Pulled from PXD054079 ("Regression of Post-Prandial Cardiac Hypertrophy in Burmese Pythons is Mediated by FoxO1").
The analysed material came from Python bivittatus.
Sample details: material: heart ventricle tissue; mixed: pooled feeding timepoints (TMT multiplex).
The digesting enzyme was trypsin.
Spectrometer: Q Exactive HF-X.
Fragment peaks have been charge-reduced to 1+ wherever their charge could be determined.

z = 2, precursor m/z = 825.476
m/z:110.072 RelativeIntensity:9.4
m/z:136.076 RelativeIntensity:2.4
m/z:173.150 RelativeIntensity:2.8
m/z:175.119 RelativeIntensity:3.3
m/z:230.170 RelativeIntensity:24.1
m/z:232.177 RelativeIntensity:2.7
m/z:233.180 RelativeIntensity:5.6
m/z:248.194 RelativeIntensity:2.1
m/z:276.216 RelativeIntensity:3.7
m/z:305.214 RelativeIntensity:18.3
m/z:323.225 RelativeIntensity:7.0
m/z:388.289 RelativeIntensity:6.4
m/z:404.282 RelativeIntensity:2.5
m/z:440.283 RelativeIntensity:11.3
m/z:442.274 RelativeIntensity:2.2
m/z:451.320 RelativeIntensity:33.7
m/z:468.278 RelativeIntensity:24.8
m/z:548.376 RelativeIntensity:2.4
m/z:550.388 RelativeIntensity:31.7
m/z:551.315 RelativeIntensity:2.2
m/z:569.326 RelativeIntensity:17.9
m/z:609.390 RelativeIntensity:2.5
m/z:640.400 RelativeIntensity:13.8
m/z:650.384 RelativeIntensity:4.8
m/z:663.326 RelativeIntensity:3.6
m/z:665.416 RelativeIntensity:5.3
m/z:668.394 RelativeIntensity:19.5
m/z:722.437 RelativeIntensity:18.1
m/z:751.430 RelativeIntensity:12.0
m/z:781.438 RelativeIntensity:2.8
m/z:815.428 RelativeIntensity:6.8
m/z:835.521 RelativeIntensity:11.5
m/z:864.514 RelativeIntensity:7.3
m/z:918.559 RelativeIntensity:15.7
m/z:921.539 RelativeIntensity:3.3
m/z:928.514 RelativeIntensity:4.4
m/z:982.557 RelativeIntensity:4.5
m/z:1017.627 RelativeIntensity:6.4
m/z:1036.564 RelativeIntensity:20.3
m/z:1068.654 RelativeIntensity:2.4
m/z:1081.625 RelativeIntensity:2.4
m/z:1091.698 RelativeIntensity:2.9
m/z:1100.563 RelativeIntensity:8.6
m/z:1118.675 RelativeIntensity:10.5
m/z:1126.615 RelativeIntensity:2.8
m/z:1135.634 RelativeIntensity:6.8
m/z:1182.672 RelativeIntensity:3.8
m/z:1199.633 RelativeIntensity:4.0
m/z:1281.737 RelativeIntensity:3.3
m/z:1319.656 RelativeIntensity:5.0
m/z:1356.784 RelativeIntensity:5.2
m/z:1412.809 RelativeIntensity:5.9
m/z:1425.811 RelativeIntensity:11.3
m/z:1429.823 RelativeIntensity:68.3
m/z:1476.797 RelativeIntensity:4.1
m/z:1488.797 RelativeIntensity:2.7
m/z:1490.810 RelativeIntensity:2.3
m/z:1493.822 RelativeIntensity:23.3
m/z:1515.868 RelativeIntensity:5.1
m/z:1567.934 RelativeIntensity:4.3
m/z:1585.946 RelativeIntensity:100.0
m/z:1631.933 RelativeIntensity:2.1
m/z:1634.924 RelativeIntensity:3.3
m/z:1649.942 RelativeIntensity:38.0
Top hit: (+304.21)-YTVM(+15.99)LGDVK(+304.21)
ID confidence: 99%
Elemental formula: C62[13C]14H126N12[15N]4O21S; Theoretical neutral mass: 1648.9355 Da; Intensity explained: 52%; From protein: Titin (TTN, A0A9F5I8Y1); Precursor neutral mass: 1648.937 Da; Order not shown by the fragments: none
Ion assignments: 1649.942 (precursor); 451.320 (y1); 550.388 (y2); 468.278 (b1); 1036.564 (b7-CH4SO); 668.394 (b3); 305.214 (cleaved tag); 722.437 (y4); 569.326 (b2); 918.559 (y6-CH4SO); 640.400 (a3); 751.430 (b4-CH4SO); 835.521 (y5); 440.283 (a1); 1118.675 (y8-CH4SO); 1100.563 (b7); 864.514 (b5-CH4SO); 815.428 (b4); 1135.634 (b8-CH4SO); 1017.627 (y7-CH4SO); 665.416 (y3); 650.384 (b3-H2O); 982.557 (y6); 928.514 (b5); 1199.633 (b8); 1182.672 (y8); 921.539 (b6-CH4SO); 1081.625 (y7); 136.076 (Y immonium); 551.315 (b2-H2O)